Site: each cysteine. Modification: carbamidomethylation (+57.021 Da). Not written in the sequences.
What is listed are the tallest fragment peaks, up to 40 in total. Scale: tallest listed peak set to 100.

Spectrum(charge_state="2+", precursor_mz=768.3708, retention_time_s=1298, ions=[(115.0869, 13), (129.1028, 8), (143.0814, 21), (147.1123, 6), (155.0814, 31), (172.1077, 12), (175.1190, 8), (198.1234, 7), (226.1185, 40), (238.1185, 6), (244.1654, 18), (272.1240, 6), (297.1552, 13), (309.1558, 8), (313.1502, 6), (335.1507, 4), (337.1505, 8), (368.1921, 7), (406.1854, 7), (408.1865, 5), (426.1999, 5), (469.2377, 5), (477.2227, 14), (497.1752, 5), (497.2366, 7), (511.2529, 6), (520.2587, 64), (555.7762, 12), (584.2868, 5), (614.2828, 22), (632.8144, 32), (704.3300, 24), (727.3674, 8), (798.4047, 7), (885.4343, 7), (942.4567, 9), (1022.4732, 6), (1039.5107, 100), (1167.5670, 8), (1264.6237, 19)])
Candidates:
1. AAEPGAPGSALHAACR [0.99]
Molecular formula: C63H102N22O21S; Monoisotopic mass: 1534.7311 Da; Share of listed intensity explained: 79%; Backbone bonds with an ion: 14 of 15; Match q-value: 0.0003; From protein: Superoxide dismutase [Cu-Zn] (SOD3, A0A8C0M1P5); Protein positions: 126-141; Neutral mass: 1534.727 Da; Residues the ladder does not order: none
Matched peaks: y1 at 175.12 | y2 at 335.15 | y3 at 406.19 | y4 at 477.22 | y5 at 614.28 | y6 at 727.37 | y7 at 798.40 | y8 at 885.43 | y9 at 942.46 | y10 at 1039.51 | y10²⁺ at 520.26 | y11²⁺ at 555.78 | y12 at 1167.57 | y12²⁺ at 584.29 | y13 at 1264.62 | y13²⁺ at 632.81 | b2 at 143.08 | b3 at 272.12 | b5 at 426.20 | b6 at 497.24 | y10-H2O²⁺ at 511.25 | b5-H2O at 408.19 | a2 at 115.09 | a6 at 469.24 | internal PG at 155.08 | internal PGA at 226.12 | internal APGS at 313.15

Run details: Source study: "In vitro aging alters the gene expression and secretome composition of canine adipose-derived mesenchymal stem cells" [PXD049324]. The sample was sourced from Canis lupus familiaris. Experimental condition: strain: adipose-derived mesenchymal stem cells; material: secretome (conditioned culture medium); health: healthy donor; medium: serum-free DMEM low glucose, 48 h; extract: TCA/deoxycholate protein precipitation, trypsin digest. Digestion was done with trypsin. MS instrument: Q Exactive Plus.